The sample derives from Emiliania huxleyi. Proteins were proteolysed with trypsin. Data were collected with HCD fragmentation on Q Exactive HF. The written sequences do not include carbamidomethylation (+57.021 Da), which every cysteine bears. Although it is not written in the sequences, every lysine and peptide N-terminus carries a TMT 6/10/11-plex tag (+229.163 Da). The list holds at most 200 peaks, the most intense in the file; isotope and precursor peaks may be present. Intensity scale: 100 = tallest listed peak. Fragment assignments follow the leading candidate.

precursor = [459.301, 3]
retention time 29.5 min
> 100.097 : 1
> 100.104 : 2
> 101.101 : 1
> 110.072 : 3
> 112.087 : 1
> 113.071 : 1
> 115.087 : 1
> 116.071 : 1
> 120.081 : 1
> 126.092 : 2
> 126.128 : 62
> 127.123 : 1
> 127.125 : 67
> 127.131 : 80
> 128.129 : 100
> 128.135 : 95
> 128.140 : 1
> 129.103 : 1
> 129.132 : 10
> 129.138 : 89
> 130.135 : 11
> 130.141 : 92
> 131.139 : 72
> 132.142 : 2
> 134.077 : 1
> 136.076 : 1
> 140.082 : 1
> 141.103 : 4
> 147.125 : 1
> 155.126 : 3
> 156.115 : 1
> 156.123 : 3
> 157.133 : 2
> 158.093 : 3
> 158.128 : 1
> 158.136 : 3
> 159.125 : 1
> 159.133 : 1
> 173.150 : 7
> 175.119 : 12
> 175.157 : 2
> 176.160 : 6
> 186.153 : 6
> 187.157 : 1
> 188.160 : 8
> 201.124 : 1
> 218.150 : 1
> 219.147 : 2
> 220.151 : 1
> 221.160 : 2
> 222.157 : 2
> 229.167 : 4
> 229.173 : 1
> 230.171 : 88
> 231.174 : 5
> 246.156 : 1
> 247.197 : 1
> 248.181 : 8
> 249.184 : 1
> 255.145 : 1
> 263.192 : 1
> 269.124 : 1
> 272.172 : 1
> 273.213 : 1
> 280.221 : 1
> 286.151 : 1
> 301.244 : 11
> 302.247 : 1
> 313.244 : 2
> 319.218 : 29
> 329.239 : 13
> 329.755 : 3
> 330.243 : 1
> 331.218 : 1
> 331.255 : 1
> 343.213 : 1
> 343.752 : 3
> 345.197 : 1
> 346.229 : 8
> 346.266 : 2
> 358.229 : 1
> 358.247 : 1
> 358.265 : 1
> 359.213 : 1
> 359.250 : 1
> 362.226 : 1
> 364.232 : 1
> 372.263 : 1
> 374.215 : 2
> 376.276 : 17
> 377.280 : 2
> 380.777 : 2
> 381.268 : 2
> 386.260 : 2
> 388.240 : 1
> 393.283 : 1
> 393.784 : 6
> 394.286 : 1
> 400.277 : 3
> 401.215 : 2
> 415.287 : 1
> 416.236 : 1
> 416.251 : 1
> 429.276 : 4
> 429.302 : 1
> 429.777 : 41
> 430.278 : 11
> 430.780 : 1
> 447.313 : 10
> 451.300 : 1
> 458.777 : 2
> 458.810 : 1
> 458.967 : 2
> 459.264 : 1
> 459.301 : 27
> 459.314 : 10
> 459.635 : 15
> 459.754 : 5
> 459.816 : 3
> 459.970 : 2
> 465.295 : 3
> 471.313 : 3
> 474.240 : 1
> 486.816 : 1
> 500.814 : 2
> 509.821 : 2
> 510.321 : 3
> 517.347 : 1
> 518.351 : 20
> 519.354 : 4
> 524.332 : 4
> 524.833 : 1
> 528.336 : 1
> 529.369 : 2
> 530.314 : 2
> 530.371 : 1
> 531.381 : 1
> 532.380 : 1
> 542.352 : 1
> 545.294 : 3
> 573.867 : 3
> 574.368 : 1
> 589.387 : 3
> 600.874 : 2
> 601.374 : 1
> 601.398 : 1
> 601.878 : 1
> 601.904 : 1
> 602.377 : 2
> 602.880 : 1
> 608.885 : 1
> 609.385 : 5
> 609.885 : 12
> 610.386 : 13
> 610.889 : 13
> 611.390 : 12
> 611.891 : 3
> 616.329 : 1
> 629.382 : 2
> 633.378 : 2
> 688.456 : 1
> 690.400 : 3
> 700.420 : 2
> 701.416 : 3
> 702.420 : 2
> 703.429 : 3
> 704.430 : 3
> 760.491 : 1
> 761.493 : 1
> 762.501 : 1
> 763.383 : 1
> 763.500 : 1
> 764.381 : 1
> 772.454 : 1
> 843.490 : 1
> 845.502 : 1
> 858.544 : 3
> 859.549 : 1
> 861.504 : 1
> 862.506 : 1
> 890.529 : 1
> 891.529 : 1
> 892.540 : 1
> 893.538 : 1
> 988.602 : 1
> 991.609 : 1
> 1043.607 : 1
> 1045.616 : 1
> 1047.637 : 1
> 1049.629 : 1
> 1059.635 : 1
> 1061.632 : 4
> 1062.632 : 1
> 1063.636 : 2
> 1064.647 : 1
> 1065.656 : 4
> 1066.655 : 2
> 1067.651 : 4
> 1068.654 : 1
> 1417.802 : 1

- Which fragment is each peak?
  y1 +K (376.276) | y2 +A (447.313) | y3 +A (518.351) | y4 +D (633.378) | y5 +G (690.400) | y6(2+) +K (524.332) | b1 +V (329.239) | b2(2+) +K (343.752) | b3(2+) +G (372.263) | b4 +D (858.544) | b4(2+) (429.777) | b5(2+) +A (465.295) | b6(2+) +A (500.814) | y1-18 (358.265) | y1-17 (359.250) | y2-18 (429.302) | a1 (301.244) | p(3+) (459.301) | internal-KGD (530.314) | intact tag (230.171) | reporter ion (126.128) | reporter ion (127.123) | reporter ion (127.125) | reporter ion (127.131) | reporter ion (128.129) | reporter ion (128.135) | reporter ion (128.140) | reporter ion (129.132) | reporter ion (129.138) | reporter ion (130.135) | reporter ion (130.141) | reporter ion (131.139) | reporter ion M+1 (132.142) | intact tag M+1 (231.174) | a1 M+1 (302.247) | b1 M+1 (330.243) | y1 M+1 (377.280) | b4(2+) M+1 (430.278) | b4(2+) M+2 (430.780) | p(3+) M+1 (459.635) | p(3+) M+2 (459.970) | y3 M+1 (519.354) | y6(2+) M+1 (524.833) | b4 M+1 (859.549)

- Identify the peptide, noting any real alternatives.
  1) VKGDAAK 0.99

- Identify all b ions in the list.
  b1, b2, b3, b4, b5 and b6.

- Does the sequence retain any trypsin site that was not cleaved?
  1 found, after K2.

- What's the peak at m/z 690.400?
  The peak at m/z 690.400 is assigned to y5, which represents the last 5 residues (GDAAK), charge 1+.